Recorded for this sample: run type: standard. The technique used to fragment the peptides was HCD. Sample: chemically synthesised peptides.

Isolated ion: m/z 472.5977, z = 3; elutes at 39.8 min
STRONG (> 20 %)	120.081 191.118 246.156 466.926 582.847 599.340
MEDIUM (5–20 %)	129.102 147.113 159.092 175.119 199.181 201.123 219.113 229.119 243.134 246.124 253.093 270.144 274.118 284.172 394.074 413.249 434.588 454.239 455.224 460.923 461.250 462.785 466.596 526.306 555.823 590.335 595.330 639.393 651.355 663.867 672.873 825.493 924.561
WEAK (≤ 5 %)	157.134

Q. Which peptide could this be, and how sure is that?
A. AFSWVSVLNKHK
How sure: 99%

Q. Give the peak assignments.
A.
120.081	Imm-F
129.102	y1-H2O
147.113	y1
159.092	Imm-W
191.118	a2
219.113	b2
246.124	internal-SW-CO
274.118	internal-SW
284.172	y2
413.249	y7++
462.785	y8++
466.596	p-H2O+++
466.926	p-NH3+++
526.306	y4
555.823	y9++
590.335	y10-H2O++
599.340	y10++
639.393	y5
663.867	y11-H2O++
672.873	y11++
825.493	y7
924.561	y8

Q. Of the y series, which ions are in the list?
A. y1, y2, y4, y5, y7, y8, y9, y10 and y11.

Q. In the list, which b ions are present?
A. b2.

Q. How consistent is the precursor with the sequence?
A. The m/z calculates to 472.5980, so the error is -0.6 ppm.